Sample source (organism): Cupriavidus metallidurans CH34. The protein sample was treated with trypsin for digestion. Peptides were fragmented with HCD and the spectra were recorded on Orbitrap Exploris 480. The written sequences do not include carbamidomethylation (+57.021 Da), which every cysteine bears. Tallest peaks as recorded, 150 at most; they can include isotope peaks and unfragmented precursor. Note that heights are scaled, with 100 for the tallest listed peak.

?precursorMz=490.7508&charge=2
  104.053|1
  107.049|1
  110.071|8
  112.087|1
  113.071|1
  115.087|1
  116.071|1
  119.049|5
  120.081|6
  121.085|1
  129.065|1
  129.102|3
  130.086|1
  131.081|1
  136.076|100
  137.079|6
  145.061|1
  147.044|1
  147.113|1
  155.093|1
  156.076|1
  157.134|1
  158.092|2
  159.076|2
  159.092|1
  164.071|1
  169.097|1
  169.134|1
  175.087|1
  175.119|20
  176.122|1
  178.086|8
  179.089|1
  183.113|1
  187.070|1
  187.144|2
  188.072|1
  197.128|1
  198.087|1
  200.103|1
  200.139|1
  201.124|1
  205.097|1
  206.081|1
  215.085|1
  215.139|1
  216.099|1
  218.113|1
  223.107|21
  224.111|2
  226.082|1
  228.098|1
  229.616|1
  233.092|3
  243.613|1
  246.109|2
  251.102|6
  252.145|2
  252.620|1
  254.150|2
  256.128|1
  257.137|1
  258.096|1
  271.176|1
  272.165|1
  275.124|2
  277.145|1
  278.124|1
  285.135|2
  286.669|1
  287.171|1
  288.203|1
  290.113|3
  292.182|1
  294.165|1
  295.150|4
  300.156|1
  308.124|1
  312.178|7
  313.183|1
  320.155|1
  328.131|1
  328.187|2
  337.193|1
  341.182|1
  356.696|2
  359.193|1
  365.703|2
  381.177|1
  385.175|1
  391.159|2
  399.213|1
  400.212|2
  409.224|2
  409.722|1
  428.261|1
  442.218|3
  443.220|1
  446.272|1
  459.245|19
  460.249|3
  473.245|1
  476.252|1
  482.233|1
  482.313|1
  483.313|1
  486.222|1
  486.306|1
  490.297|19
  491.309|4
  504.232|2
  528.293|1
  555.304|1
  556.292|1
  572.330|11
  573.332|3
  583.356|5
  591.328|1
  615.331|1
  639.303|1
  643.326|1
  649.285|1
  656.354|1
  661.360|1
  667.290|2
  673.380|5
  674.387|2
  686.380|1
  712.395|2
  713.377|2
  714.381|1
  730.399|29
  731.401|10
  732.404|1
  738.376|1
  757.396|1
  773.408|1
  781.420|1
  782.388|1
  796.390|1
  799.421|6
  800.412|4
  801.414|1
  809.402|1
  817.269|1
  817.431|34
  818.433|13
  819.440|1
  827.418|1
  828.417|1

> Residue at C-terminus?
Arginine [R].

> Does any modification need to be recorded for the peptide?
No reportable modification.

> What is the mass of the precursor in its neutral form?
A neutral mass of 979.487 Da follows from (m/z − 1.00728) × 2.

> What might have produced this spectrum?
YSGTIFHR 99%

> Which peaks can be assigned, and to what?
136.076 = imm(Y), 817.431 = y7, 730.399 = y6, 223.107 = a2, 175.119 = y1, 459.245 = y3, 818.433 = y7+i, 572.330 = y4, 731.401 = y6+i, 110.071 = imm(H), 312.178 = y2, 120.081 = imm(F), 137.079 = imm(Y)+i, 251.102 = b2, 799.421 = y7-H2O, 673.380 = y5, 800.412 = y7-NH3, 295.150 = y2-NH3, 460.249 = y3+i, 290.113 = b3-H2O, 442.218 = y3-NH3, 573.332 = y4+i, 233.092 = b2-H2O, 713.377 = y6-NH3, 246.109 = int SGT, 712.395 = y6-H2O, 285.135 = int FH, 391.159 = b4-H2O, 187.144 = int TI-CO, 365.703 = y6^2, 328.187 = y5-H2O^2, 400.212 = y7-H2O^2, 674.387 = y5+i, 158.092 = y1-NH3, 224.111 = a2+i, 159.076 = int GT, 356.696 = y6-H2O^2, 313.183 = y2+i, 112.087 = imm(R-NH3), 228.098 = int SGT-H2O, 197.128 = int TI-H2O, 286.669 = y4^2, 215.139 = int TI, 176.122 = y1+i, 131.081 = int GT-CO, 801.414 = y7-NH3+i, 555.304 = y4-NH3, 714.381 = y6-NH3+i, 819.440 = y7+2i, 257.137 = int FH-CO, 337.193 = y5^2, 294.165 = y2-H2O, 145.061 = int SG, 359.193 = int SGTI, 656.354 = y5-NH3, 482.233 = precursor-NH3^2, 287.171 = y4^2+i, 443.220 = y3-NH3+i, 732.404 = y6+2i, 308.124 = b3, 121.085 = imm(F)+i

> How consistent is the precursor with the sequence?
The theoretical m/z is 490.7511, which gives an error of -0.5 ppm.

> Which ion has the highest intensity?
m/z 136.076: imm(Y), the immonium ion of tyrosine.

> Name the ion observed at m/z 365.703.
Identity of m/z 365.703: y6^2 - the last 6 residues (GTIFHR), charge 2+.

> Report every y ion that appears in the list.
y1, y2, y3, y4, y5, y6 and y7.